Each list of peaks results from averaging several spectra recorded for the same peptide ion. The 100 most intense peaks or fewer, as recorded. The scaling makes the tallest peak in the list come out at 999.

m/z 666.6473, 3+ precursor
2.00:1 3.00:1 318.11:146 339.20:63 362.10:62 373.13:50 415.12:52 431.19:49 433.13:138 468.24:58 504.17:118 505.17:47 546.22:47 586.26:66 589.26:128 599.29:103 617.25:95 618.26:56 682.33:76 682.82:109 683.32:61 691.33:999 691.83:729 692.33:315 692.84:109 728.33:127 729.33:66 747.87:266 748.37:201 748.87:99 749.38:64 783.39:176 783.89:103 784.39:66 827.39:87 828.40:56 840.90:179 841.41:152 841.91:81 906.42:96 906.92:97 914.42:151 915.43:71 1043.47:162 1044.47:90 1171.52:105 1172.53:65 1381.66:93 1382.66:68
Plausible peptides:
* ADMDALPLQESVEWEHK 99%
Mods: none
Intensity explained: 98%
Backbone bonds with an ion: 11 of 16
Order not fixed by the main ion series: A1-D2, P7-L8, W14-K17
Peak labels:
599.29 → y4
728.33 → y5
914.42 → y7
1043.47 → y8
586.26 → y9^2
1381.66 → y11
691.33 → y11^2
747.87 → y12^2
783.39 → y13^2
840.90 → y14^2
906.42 → y15^2
318.11 → b3
433.13 → b4
504.17 → b5
617.25 → b6
827.39 → b8
1171.52 → b11
682.33 → y11-18^2
682.82 → y11-17^2
415.12 → b4-18
589.26 → a6
339.20 → int PLQ
362.10 → int DMD
431.19 → int MDAL
468.24 → int PLQE
505.17 → b5 iso1
618.26 → b6 iso1
683.32 → y11-17^2 iso1
691.83 → y11^2 iso1
692.33 → y11^2 iso2
692.84 → y11^2 iso3
729.33 → y5 iso1
748.37 → y12^2 iso1
748.87 → y12^2 iso2
749.38 → y12^2 iso3
783.89 → y13^2 iso1
784.39 → y13^2 iso2
828.40 → b8 iso1
841.41 → y14^2 iso1
841.91 → y14^2 iso2
906.92 → y15^2 iso1
915.43 → y7 iso1
1044.47 → y8 iso1
1172.53 → b11 iso1
1382.66 → y11 iso1

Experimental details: Species of origin: Zea mays. Fragmentation technique: CID.